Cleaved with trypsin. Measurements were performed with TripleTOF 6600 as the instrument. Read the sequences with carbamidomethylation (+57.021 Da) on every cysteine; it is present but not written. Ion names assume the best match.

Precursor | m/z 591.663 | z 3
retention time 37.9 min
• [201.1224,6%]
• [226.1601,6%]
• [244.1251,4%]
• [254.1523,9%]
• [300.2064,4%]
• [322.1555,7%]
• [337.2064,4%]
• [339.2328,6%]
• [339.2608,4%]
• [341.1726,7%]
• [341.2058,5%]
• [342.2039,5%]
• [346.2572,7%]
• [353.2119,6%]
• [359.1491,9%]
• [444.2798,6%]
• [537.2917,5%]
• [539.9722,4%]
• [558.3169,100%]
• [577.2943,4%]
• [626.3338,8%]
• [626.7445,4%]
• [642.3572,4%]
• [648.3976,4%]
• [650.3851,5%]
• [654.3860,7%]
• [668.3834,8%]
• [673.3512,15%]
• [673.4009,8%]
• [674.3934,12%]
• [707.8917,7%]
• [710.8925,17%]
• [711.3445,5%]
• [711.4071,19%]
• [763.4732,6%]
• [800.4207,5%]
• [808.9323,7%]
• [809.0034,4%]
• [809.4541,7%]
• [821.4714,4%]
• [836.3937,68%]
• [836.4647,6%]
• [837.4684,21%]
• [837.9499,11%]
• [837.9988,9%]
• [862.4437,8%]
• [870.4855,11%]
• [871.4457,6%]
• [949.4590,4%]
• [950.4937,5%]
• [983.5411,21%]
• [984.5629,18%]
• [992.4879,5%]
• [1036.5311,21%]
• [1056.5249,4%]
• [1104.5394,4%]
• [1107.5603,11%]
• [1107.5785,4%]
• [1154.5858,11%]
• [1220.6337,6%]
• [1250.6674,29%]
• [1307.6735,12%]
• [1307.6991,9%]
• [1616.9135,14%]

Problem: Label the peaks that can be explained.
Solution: 346.2572 = y3; 558.3169 = y5; 673.3512 = y6; 836.3937 = y7; 1036.5311 = y9; 1107.5603 = y10; 1220.6337 = y11; 1307.6735 = y12; 710.8925 = y13^2; 1616.9135 = y15; 808.9323 = y15^2; 837.4684 = y16^2; 254.1523 = b3; 353.2119 = b4; 201.1224 = y2-NH3; 800.4207 = y15-NH3^2; 648.3976 = b7-H2O; 226.1601 = a3; 244.1251 = internal DK

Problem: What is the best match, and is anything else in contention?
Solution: VGPVISLASIYDPDKAK, 99%

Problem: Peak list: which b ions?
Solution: b3 and b4.

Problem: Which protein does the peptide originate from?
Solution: Amine oxidase (COLO4_38071, A0A1R3FX83), residues 272 to 288.

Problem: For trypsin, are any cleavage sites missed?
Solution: Total missed: 1 (after K15).